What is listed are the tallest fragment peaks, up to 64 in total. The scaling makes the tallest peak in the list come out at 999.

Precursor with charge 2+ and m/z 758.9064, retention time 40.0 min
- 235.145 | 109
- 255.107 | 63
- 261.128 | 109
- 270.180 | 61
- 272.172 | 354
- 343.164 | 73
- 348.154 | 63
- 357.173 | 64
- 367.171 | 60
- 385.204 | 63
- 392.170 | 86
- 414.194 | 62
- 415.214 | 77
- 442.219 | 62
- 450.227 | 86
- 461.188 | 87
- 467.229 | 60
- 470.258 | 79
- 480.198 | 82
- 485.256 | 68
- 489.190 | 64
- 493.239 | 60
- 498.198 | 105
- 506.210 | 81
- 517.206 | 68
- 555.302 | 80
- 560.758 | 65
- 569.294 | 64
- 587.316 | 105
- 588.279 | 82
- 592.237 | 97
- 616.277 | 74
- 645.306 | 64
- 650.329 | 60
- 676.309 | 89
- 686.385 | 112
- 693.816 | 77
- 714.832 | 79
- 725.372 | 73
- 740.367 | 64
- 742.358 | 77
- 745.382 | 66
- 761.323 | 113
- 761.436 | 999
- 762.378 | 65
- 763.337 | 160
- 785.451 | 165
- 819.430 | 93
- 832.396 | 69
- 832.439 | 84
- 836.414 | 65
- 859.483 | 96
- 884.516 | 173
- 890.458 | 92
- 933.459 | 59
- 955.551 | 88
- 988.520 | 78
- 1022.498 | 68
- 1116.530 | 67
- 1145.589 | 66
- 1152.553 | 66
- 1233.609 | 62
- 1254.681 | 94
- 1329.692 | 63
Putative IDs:
* VYGNQAVVVSIDPR, probability 0.99
Molecular formula: C67H109N19O21
Precursor error: -4.1 ppm
Bonds covered: 7 of 13
Neutral mass: 1515.798 Da
Order taken from the database: V1-Y2, G3-Q5, S10-D12, P13-R14
Identified fragments:
235.145: a2
270.180: int AVV
272.172: y2
587.316: y5
616.277: b6-NH3
686.385: y6
785.451: y7
884.516: y8
955.551: y9
1254.681: y12

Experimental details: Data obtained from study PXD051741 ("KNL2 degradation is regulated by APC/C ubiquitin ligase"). The sample under study is from Arabidopsis thaliana. GS-tagged KNL2 was affinity-purified on IgG magnetic beads from PSB-D cell extracts, separated by SDS-PAGE, and the gel lanes were sliced and digested in-gel with trypsin. Peptides were run on a C18 nanoLC coupled to a maXis plus UHR-QTOF with DDA and CID. Conditions of this sample: extract: IgG bead affinity purification, in-gel tryptic digest. Peptides were produced with trypsin as the protease. Instrument = maXis.